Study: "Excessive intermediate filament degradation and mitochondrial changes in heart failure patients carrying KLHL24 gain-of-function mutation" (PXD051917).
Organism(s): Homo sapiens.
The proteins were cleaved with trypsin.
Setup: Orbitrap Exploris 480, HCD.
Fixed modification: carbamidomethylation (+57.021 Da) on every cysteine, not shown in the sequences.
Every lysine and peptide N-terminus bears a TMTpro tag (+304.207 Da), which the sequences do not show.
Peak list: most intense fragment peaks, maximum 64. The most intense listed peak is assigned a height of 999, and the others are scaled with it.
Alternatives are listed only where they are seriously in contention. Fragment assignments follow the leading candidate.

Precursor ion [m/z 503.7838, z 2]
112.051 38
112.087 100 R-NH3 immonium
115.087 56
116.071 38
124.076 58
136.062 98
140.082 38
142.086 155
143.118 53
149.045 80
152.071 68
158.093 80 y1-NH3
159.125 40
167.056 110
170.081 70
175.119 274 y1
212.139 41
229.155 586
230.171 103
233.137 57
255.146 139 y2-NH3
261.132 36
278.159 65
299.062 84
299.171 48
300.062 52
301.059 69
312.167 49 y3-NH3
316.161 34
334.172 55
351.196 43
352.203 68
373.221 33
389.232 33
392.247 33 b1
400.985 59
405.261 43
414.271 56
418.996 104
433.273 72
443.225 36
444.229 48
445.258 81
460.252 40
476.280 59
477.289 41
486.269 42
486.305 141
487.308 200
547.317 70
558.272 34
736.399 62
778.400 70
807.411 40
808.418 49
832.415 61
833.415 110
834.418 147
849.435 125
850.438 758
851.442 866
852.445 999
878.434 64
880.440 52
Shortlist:
1) SQTGGPR - toss-up
Neutral mass: 1005.553 Da